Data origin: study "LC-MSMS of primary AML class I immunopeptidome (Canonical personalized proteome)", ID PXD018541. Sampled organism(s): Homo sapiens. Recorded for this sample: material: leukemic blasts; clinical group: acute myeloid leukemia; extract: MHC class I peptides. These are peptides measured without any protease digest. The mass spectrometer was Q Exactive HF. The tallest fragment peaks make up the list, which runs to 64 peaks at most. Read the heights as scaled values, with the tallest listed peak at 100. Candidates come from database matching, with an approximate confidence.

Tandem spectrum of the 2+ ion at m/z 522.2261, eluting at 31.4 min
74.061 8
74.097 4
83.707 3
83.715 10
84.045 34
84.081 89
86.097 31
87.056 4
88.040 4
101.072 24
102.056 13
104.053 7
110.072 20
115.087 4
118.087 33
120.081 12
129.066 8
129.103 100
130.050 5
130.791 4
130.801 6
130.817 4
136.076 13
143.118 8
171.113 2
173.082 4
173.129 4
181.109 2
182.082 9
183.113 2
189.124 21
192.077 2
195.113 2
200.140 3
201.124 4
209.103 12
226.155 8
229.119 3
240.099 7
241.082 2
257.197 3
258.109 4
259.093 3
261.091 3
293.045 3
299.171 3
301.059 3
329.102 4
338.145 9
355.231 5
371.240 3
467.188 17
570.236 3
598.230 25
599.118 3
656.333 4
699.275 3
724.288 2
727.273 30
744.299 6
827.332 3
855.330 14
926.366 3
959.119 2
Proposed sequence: AHEEMEQAV 99%
Modified residues: none
Matched intensity: 40%
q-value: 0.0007
Protein: Cyclin-D1-binding protein 1 (CCNDBP1, O95273)
Neutral mass: 1042.438 Da
Residues whose order the peaks leave open: A1-H2
Ion assignments: 118.09 (y1); 189.12 (y2); 209.10 (b2); 338.15 (b3); 467.19 (b4); 598.23 (b5); 727.27 (b6); 855.33 (b7); 926.37 (b8); 171.11 (y2-H2O); 299.17 (y3-H2O); 181.11 (a2); 570.24 (a5); 699.28 (a6); 827.33 (a7); 84.05 (Imm-E-H2O); 101.07 (Imm-Q); 102.06 (Imm-E); 104.05 (Imm-M); 110.07 (Imm-H)